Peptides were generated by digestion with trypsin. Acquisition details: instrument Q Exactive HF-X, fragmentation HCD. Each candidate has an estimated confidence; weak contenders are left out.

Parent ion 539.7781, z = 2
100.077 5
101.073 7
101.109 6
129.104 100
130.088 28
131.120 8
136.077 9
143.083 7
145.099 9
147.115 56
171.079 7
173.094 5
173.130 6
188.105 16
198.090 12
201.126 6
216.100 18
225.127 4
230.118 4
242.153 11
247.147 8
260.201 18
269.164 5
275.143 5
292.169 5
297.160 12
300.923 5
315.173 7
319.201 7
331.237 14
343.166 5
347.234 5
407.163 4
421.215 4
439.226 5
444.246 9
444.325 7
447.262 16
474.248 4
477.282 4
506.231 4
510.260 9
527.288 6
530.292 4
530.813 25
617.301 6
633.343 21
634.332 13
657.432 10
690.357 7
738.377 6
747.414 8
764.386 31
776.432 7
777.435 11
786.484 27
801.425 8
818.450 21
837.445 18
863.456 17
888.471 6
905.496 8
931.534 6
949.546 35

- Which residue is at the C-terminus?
  Lysine, symbol K.

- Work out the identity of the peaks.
  147.12 y1 +K, 319.20 y3 +TA, 447.26 y5 +GA, 633.34 y6 +W, 764.39 y7 +M, 863.46 y8 +V, 216.10 b2 +NT, 315.17 b3 +V, 129.10 y1-18, 130.09 y1-17, 201.13 y2-17, 198.09 b2-18, 297.16 b3-18, 188.11 a2, 230.12 internal-GAT, 101.11 imm(K)

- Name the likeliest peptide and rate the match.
  1. NTVMWGATAK (confident)
Probable second peptide in the scan: KYENVLAIK [z=2] - 260.20 y2, 292.17 b2, 331.24 y3, 421.22 b3, 444.33 y4, 634.33 b5, 747.41 b6, 786.48 y7, 818.45 b7, 931.53 b8, 949.55 y8